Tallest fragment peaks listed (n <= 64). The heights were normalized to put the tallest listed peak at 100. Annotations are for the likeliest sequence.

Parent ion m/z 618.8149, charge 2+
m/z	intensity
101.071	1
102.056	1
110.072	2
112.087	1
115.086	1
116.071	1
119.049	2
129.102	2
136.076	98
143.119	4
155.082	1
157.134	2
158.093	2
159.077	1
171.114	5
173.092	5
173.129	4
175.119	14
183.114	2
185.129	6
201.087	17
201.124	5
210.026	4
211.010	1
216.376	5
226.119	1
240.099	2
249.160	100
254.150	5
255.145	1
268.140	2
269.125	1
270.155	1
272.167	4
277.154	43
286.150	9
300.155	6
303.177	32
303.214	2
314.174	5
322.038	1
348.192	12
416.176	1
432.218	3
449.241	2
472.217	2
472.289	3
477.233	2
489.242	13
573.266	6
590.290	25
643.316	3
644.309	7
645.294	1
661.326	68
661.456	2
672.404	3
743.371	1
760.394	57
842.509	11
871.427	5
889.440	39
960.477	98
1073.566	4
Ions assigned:
y1 175.119
y2 303.177
y3 432.218
y4 489.242
y5 590.290
y6 661.326
y7 760.394
y8 889.440
y9 960.477
y10 1073.566
b2 277.154
b3 348.192
b4 477.233
y1-NH3 158.093
y2-NH3 286.150
y4-NH3 472.217
y5-NH3 573.266
y6-H2O 643.316
y7-NH3 743.371
y8-H2O 871.427
a2 249.160
a4 449.241
int(VA-CO) 143.119
int(AT-H2O) 155.082
int(LA-CO) 157.134
int(TG) 159.077
int(VA) 171.114
int(AT) 173.092
int(LA) 185.129
int(AE) 201.087
int(AEV) 300.155
int(LAE) 314.174
int(TGEQ) 416.176
Imm-Q 101.071
Imm-E 102.056
Imm-R-NH3 112.087
Imm-Y 136.076
Likeliest peptide: YLAEVATGEQR - 99%
Matched intensity: 90%

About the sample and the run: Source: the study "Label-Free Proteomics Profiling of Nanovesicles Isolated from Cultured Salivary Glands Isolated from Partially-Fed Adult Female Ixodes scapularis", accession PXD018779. Sample organism: Ixodes scapularis. Sample conditions: material: salivary gland extracellular vesicles; time: partially fed adult female, 24 hours ex vivo culture; medium: L15C300 vesicle-free medium; extract: sucrose gradient vesicle fraction. Protein digestion was performed with trypsin. Instrument of acquisition: Q Exactive HF.